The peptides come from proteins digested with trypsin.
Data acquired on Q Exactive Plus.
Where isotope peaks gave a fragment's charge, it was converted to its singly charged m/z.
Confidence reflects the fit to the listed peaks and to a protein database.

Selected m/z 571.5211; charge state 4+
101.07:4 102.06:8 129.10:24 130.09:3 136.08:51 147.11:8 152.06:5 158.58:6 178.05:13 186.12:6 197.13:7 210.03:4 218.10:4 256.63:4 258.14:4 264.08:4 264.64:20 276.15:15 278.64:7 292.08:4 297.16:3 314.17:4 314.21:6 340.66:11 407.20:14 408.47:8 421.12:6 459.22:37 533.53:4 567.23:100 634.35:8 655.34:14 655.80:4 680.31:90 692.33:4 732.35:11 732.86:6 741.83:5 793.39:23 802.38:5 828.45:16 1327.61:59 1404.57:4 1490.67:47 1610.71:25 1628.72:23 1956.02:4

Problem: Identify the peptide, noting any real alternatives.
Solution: NKDTPVEQGKDDYLIC(cam)MEK
Probability: 0.99

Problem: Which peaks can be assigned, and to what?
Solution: 567.23 -> y4 | 680.31 -> y5 | 1327.61 -> b12 | 136.08 -> imm(Y) | 1490.67 -> b13 | 459.22 -> b4 | 1610.71 -> y13-H2O | 129.10 -> y1-H2O | 1628.72 -> y13 | 793.39 -> y6 | 276.15 -> y2 | 407.20 -> y3 | 655.34 -> b6 | 340.66 -> y5^2 | 147.11 -> y1 | 102.06 -> imm(E) | 197.13 -> internal PV | 278.64 -> b5^2 | 186.12 -> internal GK | 421.12 -> internal C(cam)ME | 741.83 -> y12-NH3^2 | 802.38 -> b14^2 | 655.80 -> b12-NH3^2 | 258.14 -> y2-H2O | 292.08 -> internal C(cam)M | 264.08 -> internal C(cam)M-CO | 101.07 -> imm(Q) | 130.09 -> y1-NH3

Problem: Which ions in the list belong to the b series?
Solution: b4, b5, b6, b12, b13 and b14.